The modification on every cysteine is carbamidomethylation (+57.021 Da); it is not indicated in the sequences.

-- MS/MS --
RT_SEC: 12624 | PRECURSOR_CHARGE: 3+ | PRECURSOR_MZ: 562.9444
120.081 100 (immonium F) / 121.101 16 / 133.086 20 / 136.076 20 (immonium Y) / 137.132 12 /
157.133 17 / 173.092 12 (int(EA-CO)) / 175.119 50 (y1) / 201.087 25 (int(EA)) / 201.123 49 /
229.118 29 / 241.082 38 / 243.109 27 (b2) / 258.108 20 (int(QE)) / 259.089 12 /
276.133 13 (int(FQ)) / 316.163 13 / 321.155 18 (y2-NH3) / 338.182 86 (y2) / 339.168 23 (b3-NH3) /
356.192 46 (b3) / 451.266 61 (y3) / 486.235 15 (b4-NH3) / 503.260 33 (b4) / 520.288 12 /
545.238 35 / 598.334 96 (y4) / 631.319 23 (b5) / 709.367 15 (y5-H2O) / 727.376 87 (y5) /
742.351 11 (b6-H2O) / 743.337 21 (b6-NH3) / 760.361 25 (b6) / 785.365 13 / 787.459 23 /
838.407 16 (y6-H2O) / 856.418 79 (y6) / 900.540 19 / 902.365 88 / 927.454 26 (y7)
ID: QNLFQEAEEFLYR
Probability correct: 99%
Error: +3.8 ppm; Backbone bonds with an ion: 11 of 12; Species: Homo sapiens; Residues the ladder does not order: Q1-N2

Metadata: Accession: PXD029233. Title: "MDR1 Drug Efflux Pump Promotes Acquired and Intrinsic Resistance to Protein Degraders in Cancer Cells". Species: Homo sapiens. Conditions of this sample: strain: SUM159; material: cancer cells; resistance: MZ1-resistant; extract: total proteome. The protease here was trypsin. Ions fragmented via HCD.